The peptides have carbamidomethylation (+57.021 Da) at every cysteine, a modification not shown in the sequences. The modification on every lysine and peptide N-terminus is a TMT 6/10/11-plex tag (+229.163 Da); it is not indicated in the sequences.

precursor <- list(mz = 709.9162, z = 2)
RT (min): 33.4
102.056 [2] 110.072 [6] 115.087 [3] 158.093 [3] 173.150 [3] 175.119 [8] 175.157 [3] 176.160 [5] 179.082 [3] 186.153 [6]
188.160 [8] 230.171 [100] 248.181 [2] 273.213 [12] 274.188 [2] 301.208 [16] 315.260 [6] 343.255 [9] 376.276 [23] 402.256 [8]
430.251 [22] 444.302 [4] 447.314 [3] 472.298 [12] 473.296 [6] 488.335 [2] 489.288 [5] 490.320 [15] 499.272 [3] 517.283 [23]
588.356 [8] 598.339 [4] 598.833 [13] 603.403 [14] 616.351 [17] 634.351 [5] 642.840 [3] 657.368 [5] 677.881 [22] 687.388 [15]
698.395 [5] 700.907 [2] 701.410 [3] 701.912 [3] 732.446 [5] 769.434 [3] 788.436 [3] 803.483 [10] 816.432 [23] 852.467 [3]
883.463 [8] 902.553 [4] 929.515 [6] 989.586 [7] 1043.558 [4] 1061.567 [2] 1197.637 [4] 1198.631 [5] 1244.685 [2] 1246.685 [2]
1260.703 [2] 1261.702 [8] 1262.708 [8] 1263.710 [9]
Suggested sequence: AESVAEINK
Match confidence: 99%
Modified residues: only the fixed ones | Elemental formula: C56[13C]8H109N13[15N]2O20 | Theoretical neutral mass: 1417.8182 Da | Precursor mass error: -0.3 ppm | Source protein: Sacsin (Sacs, Q9JLC8) | Position in protein: 2169-2177 | Precursor neutral mass: 1417.818 Da | Residues whose order the peaks leave open: none
Fragment annotation:
ion	m/z
intact tag	230.17
b3	517.28
y1	376.28
b6	816.43
b2	430.25
b4	616.35
b1	301.21
y2	490.32
b5	687.39
y3	603.40
a1	273.21
y5	803.48
a2	402.26
a4	588.36
y7	989.59
y2-NH3	473.30
b7	929.52
y4	732.45
a3	489.29
b4-H2O	598.34
y6	902.55
b8	1043.56
b3-H2O	499.27
a6	788.44
precursor-NH3 2+ isotope	701.91
precursor-NH3 2+	701.41
immonium E	102.06
precursor-H2O 2+	700.91

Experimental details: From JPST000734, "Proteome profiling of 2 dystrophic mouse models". Taxonomy: Mus musculus. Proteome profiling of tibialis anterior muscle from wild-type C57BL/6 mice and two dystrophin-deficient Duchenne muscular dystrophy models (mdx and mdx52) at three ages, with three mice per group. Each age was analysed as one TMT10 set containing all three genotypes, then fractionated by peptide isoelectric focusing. Experimental condition: strain: C57BL/6 background; material: tibialis anterior muscle; health: mixed: healthy and Duchenne muscular dystrophy models; multiplexed genotypes: wild type, mdx, mdx52 (3 mice each); fraction: IEF fraction 48. Proteins were subjected to digestion with trypsin. Fragmentation: HCD; instrument: Q Exactive.